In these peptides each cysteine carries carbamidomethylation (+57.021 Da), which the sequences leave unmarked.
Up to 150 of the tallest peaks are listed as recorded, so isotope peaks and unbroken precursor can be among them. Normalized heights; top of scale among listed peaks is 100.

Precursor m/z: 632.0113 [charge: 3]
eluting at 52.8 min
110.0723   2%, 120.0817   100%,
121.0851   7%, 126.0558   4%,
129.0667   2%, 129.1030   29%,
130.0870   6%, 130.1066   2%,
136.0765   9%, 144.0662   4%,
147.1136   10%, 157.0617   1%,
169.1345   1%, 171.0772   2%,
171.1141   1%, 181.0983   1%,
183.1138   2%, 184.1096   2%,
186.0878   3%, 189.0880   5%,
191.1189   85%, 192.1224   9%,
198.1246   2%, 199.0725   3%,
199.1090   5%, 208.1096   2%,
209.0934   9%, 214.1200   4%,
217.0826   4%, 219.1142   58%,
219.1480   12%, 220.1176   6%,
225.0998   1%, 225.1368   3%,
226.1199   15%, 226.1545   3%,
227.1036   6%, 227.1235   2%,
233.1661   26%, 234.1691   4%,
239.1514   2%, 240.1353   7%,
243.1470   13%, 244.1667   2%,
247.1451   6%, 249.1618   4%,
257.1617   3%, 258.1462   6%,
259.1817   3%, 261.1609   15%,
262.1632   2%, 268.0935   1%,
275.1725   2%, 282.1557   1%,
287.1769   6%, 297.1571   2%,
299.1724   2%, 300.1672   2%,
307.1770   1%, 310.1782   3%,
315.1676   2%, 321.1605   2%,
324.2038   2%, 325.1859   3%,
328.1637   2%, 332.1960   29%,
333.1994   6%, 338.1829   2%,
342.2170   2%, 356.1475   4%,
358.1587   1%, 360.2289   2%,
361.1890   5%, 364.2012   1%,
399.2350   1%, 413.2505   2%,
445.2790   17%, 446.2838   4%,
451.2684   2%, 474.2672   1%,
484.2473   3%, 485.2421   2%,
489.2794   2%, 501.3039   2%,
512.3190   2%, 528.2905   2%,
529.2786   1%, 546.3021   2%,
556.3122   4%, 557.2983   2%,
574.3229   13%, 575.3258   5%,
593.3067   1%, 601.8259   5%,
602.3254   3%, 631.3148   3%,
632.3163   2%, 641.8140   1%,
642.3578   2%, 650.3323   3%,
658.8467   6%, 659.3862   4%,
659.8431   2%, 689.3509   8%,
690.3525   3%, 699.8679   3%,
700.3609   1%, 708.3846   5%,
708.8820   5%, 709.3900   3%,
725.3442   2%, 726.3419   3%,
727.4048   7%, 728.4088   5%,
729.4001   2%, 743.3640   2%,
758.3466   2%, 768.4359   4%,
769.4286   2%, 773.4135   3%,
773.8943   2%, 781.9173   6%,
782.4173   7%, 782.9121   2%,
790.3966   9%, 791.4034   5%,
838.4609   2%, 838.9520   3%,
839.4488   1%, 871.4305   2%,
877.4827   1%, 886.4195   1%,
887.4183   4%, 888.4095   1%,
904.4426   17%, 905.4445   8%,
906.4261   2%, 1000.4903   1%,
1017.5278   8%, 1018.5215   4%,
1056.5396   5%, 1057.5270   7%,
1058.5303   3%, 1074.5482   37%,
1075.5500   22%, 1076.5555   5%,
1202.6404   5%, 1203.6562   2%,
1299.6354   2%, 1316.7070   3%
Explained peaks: 147.1136 is y1, 275.1725 is y2, 445.2790 is y4, 574.3229 is y5, 689.3509 is y6, 790.3966 is y7, 904.4426 is y8, 1017.5278 is y9, 1074.5482 is y10, 1202.6404 is y11, 601.8259 is y11^2, 658.8467 is y12^2, 708.3846 is y13^2, 838.4609 is y15^2, 219.1142 is b2, 332.1960 is b3, 781.9173 is b14^2, 129.1030 is y1-18, 130.0870 is y1-17, 257.1617 is y2-18, 258.1462 is y2-17, 315.1676 is y3-17, 556.3122 is y5-18, 557.2983 is y5-17, 887.4183 is y8-17, 1056.5396 is y10-18, 1057.5270 is y10-17, 593.3067 is y11-17^2, 650.3323 is y12-17^2, 699.8679 is y13-17^2, 191.1189 is a2, 171.1141 is internal-GL, 186.0878 is internal-GQ, 189.0880 is internal-TD-28, 199.0725 is internal-TD-18, 214.1200 is internal-VN, 217.0826 is internal-TD, 233.1661 is internal-FL-28, 243.1470 is internal-NK, 247.1451 is internal-FV, 261.1609 is internal-FL, 299.1724 is internal-LGQ, 300.1672 is internal-NKG, 342.2170 is internal-VNK, 360.2289 is internal-LFV, 361.1890 is internal-FVN, 399.2350 is internal-VNKG, 413.2505 is internal-NKGL, 120.0817 is F immonium, 121.0851 is F immonium M+1, 130.1066 is y1-18 M+1, 192.1224 is a2 M+1, 220.1176 is b2 M+1, 234.1691 is internal-FL-28 M+1, 262.1632 is internal-FL M+1, 333.1994 is b3 M+1, 446.2838 is y4 M+1, 575.3258 is y5 M+1, 602.3254 is y11^2 M+1, 690.3525 is y6 M+1, 708.8820 is y13^2 M+1, 709.3900 is y13^2 M+2, 782.4173 is b14^2 M+1, 782.9121 is b14^2 M+2, 791.4034 is y7 M+1, 905.4445 is y8 M+1, 1058.5303 is y10-17 M+1, 1075.5500 is y10 M+1, 1076.5555 is y10 M+2
Call: AFLFVNKGLNTDELGQK, 0.99
Modifications: none
Calculated mass: 1892.9996 Da
Matched intensity: 75%
Protein's organism: Homo sapiens
Residues the ladder does not order: A1-F2

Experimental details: The biological source of the sample is Homo sapiens. Cleaved with trypsin. Ion dissociation was performed by HCD.